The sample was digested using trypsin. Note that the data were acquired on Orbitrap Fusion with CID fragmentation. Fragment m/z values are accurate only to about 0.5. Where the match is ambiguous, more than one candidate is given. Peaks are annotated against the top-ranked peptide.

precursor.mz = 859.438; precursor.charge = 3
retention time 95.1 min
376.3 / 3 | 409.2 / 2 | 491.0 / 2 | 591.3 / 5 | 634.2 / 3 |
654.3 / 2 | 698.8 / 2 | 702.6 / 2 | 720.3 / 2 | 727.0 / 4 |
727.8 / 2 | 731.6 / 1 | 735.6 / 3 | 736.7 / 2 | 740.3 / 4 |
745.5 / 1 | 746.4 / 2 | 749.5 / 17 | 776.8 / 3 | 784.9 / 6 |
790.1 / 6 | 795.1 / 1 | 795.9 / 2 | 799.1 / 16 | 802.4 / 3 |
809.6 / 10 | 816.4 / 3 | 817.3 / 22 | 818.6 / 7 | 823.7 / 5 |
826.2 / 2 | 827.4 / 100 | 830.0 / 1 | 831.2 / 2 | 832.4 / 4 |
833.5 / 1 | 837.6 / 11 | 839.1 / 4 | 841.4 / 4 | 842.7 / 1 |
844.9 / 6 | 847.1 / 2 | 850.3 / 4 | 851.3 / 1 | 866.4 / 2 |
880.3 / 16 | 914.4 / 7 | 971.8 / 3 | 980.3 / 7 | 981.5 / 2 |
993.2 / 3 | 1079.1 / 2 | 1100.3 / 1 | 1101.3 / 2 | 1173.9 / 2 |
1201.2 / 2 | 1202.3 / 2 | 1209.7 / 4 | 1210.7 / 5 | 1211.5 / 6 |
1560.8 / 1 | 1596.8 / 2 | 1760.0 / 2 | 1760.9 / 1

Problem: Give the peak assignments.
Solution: y1 = 376.3, b3 = 634.2, b11-18^2 = 740.3, b11^2 or b4 = 749.5, b12-18^2 = 790.1, b12^2 = 799.1, y5 = 817.3, y13-18^2 = 827.4, b13^2 = 880.3, y14^2 = 914.4, y15^2 = 971.8, b12 = 1596.8

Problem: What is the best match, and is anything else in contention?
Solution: (+229.16)-FQEDREFSAGTVYPETNK(+229.16)
Confidence: secure
Alternatives: n/a

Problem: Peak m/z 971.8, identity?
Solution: m/z 971.8 is due to y15^2, that is, the last 15 residues (DREFSAGTVYPETNK), charge 2+.

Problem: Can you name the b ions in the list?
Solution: b3, b12 and b13.

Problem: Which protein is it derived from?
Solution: NEDD4-binding protein 1 (N4BP1, O75113), residues 391 to 408.